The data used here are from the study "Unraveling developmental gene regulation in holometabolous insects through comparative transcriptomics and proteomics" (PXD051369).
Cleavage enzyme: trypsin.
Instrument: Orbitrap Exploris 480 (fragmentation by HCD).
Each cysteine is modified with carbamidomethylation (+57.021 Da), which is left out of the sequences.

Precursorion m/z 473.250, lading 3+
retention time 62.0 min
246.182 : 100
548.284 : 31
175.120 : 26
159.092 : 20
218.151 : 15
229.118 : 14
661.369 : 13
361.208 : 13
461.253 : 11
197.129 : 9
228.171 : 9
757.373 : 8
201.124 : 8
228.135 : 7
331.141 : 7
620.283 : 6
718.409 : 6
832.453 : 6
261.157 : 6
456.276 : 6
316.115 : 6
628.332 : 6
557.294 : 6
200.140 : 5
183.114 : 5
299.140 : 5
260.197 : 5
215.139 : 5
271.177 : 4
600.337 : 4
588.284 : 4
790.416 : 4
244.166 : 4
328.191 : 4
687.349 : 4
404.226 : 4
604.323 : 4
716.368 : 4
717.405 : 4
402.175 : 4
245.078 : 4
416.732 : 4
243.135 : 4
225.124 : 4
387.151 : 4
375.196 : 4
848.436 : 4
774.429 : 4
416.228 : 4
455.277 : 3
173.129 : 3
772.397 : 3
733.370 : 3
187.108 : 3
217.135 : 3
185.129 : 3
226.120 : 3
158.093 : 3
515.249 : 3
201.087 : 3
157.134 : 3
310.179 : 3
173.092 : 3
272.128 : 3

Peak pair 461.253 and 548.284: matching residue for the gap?
Delta = 87.031; match: serine (S) (residue mass 87.032).

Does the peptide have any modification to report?
Modifications to report: none.

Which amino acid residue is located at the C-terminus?
That is lysine (K).

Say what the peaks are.
mz,ion
218.151,y2 +AK
404.226,y3 +W
461.253,y4 +G
548.284,y5 +S
661.369,y6 +L
790.416,y7 +E
557.294,b5
628.332,b6 +A
757.373,b7 +E
200.140,y2-H2O
201.124,y2-NH3
772.397,y7-H2O
600.337,a6
316.115,int DEA
331.141,int SGW
387.151,int DEAA
402.175,int SGWA
159.092,immonium W

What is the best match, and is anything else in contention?
LKDEAAELSGWAK - very high, 99%

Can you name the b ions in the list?
b5, b6 and b7.